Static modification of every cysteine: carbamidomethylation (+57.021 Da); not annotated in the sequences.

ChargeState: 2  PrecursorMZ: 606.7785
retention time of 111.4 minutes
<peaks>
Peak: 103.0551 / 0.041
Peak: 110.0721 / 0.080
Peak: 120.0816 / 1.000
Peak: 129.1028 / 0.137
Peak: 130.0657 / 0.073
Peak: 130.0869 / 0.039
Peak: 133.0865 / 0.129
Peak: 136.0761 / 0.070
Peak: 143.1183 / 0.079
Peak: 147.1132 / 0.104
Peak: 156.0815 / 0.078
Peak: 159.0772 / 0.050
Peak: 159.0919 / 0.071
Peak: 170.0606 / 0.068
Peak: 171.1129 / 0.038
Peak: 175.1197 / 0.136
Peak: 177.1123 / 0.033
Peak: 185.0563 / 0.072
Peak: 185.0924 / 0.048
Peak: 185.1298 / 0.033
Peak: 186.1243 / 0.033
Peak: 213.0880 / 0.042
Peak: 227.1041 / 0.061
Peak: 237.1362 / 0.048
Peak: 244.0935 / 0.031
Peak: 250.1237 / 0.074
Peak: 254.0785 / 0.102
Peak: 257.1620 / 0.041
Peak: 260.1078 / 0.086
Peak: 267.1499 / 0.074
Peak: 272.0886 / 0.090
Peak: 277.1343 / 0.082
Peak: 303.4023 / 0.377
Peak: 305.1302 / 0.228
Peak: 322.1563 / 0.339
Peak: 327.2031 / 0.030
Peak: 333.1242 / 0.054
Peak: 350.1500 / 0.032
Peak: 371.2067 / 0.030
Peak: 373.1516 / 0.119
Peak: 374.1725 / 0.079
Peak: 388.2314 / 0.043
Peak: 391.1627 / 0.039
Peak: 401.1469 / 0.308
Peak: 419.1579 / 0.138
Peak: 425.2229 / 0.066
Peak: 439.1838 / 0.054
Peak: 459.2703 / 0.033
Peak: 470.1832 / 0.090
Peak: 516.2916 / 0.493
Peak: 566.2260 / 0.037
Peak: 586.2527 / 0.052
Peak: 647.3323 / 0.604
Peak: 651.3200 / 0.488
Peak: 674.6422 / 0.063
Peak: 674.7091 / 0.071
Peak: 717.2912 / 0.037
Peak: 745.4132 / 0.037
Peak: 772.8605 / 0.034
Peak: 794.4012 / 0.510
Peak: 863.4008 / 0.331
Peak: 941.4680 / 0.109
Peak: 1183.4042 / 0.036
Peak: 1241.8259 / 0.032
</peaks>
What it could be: {"SN(-nh3)SFFMGANVR": "70%"}
Assigned peaks: 120.0816 immonium F, 175.1197 y(1), 185.0563 b(2), 244.0935 a(3), 254.0785 b(3)-H2O, 257.1620 y(2)-NH3, 260.1078 internal MGA, 272.0886 b(3), 371.2067 y(3)-NH3, 388.2314 y(3), 391.1627 a(4), 401.1469 b(4)-H2O, 419.1579 b(4), 459.2703 y(4), 516.2916 y(5), 566.2260 b(5), 647.3323 y(6), 794.4012 y(7), 941.4680 y(8)

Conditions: Sample species: Drosophila melanogaster. The peptides come from proteins digested with trypsin. Tandem mass spectra were obtained by HCD.